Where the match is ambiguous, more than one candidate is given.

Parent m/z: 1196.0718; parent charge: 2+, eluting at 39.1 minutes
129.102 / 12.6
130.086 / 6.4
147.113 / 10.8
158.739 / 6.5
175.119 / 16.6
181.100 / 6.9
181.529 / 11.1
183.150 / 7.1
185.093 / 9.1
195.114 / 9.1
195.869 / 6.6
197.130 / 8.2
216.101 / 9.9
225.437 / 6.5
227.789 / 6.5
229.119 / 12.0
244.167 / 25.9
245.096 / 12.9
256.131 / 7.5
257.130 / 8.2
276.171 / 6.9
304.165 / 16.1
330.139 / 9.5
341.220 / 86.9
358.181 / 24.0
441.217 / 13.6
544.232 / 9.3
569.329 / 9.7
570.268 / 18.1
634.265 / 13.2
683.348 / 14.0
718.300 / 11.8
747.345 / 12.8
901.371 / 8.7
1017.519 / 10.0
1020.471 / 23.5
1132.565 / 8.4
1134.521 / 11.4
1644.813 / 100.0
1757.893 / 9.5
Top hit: M(ox)PLM(ox)EIPATELIGGISGESEER [high, 90%]
PTMs: oxidation on M1 and oxidation on M4; Molecular formula: C100H167N25O38S2; Precursor error: -2.3 ppm; Matched intensity: 57%; From protein: Smallminded, isoform A (smid, Q9VS62); Location: 310-331; Residues whose order the peaks leave open: M1-P2, M4-E5, P7-I12, G13-E20
Peak annotations: 1644.813: y16, 341.220: internal-LIGG, 358.181: b3, 1020.471: y10, 175.119: y1, 304.165: y2, 683.348: b6-CH4SO, 441.217: b4-CH4SO, 634.265: b5, 245.096: b2, 747.345: b6, 1757.893: y17, 181.100: b2-CH4SO

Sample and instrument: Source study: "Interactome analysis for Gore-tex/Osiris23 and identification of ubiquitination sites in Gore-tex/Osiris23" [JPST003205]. The sample under study is from Drosophila melanogaster. The study asks how the ER protein Gore-tex/Osiris23 (Gox) drives nanopore formation in Drosophila olfactory hair cuticle through ER-phagy and endocytosis. Affinity purification mass spectrometry of tagged Gox expressed in S2 cells was used to find interacting proteins, and a PTM analysis mapped Gox ubiquitination sites. Recorded for this sample: strain: Schneider 2 (S2) cells; material: cultured cells; medium: Sf-900II serum-free medium. Proteins were digested with trypsin.